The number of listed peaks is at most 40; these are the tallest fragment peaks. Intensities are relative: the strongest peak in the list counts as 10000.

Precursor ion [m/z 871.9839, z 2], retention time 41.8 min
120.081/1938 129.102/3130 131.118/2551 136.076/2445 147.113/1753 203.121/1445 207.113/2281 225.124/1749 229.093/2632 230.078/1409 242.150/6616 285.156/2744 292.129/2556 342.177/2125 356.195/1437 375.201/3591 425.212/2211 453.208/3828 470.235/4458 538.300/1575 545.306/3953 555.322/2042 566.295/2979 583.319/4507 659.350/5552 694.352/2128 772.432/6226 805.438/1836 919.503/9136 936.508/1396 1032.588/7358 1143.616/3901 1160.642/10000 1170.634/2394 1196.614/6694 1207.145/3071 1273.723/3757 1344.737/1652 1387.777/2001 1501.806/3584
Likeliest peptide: LQNNIQLFLNGLNNK, secure
PTMs: none; Elemental formula: C77H127N23O23; Calculated monoisotopic mass: 1741.9475 Da; From protein: Aminotransferase class I and II (Celly_2499, F0RI35); Protein positions: 264-278
Ion assignments:
- 120.081: F immonium
- 129.102: y1-H2O
- 147.113: y1
- 225.124: b2-NH3
- 229.093: NN internal
- 242.150: b2
- 285.156: LNG internal
- 342.177: NNI internal
- 356.195: b3
- 375.201: y3
- 453.208: b4-NH3
- 470.235: b4
- 545.306: y5
- 555.322: a5
- 566.295: b5-NH3
- 583.319: b5
- 659.350: y6
- 694.352: b6-NH3
- 772.432: y7
- 919.503: y8
- 1032.588: y9
- 1143.616: y10-NH3
- 1160.642: y10
- 1273.723: y11
- 1387.777: y12
- 1501.806: y13

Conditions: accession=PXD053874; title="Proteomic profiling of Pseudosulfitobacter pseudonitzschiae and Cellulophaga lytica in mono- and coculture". Organisms in this study: Cellulophaga lytica and Pseudosulfitobacter pseudonitzschiae. The sample: material: cells from agar colonies; medium: RMAR agar (1.2% agar). Proteins were cut into peptides with trypsin. Recorded with HCD fragmentation (instrument: Orbitrap Exploris 480).